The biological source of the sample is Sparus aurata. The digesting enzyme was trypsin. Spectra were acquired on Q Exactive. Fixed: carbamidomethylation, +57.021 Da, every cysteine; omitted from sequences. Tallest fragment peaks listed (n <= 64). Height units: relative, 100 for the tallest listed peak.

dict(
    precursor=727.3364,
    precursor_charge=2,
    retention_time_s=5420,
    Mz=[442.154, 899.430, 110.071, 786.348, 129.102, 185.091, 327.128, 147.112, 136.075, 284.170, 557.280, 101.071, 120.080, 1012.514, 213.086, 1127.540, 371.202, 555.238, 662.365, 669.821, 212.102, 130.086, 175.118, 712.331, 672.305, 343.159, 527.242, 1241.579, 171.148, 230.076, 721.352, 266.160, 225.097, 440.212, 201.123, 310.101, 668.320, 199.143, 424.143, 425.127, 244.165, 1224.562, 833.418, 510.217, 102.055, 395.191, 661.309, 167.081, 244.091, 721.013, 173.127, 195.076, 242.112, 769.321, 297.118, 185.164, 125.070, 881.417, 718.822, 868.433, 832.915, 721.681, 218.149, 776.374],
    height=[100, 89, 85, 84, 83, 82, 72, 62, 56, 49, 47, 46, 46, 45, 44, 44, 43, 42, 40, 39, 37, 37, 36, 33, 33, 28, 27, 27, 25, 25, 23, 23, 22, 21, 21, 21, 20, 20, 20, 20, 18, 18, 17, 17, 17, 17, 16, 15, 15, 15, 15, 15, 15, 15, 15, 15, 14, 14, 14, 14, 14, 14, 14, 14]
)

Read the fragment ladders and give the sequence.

The neutral mass calculated from the precursor m/z 727.3364 and charge 2+ is 1452.658 Da.

y ions read from the C-terminal end; the starting point is water plus a proton (19.018):
y1 147.112: +128.094 = K
y2 284.170: +137.058 = H
y3 371.202: +87.032 = S
y4 557.280: +186.078 = W
y5 672.305: +115.025 = D
y6 786.348: +114.043 = N
y7 899.430: +113.082 = L/I
y8 1012.514: +113.084 = L/I
y9 1127.540: +115.026 = D
y10 1241.579: +114.039 = N
From the last y ion to the intact peptide (MH+): 212.09 = possibly D + P

Reading the b ions from the N-terminus, with a proton (1.007) as the start:
b2 213.086: +212.079 = possibly D + P
b3 327.128: +114.042 = N
b4 442.154: +115.026 = D
b5 555.238: +113.084 = L/I
b6 668.320: +113.082 = L/I

From these steps alone: [gap 212.079]NDLLNDWSHK. Read L as L or I.

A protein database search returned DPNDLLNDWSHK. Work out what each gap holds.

The gap of 212.079 is DP, calculated 212.080.
The whole peptide comes to 1452.663 Da, against 1452.658 measured.

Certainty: very high
Interpreted peaks: 147.11: y1+; 284.17: y2+; 371.20: y3+; 557.28: y4+; 672.31: y5+; 786.35: y6+; 899.43: y7+; 1012.51: y8+; 1127.54: y9+; 1241.58: y10+; 669.82: y11++; 213.09: b2+; 327.13: b3+; 442.15: b4+; 555.24: b5+; 668.32: b6+; 129.10: y1-H2O+; 130.09: y1-NH3+; 266.16: y2-H2O+; 769.32: y6-NH3+; 881.42: y7-H2O+; 1224.56: y10-NH3+; 661.31: y11-NH3++; 195.08: b2-H2O+; 310.10: b3-NH3+; 424.14: b4-H2O+; 425.13: b4-NH3+; 185.09: a2+; 527.24: a5+; 718.82: parent-NH3++; 212.10: int PN; 225.10: int SH; 230.08: int ND; 343.16: int NDL; 440.21: int PNDL; 110.07: Imm-H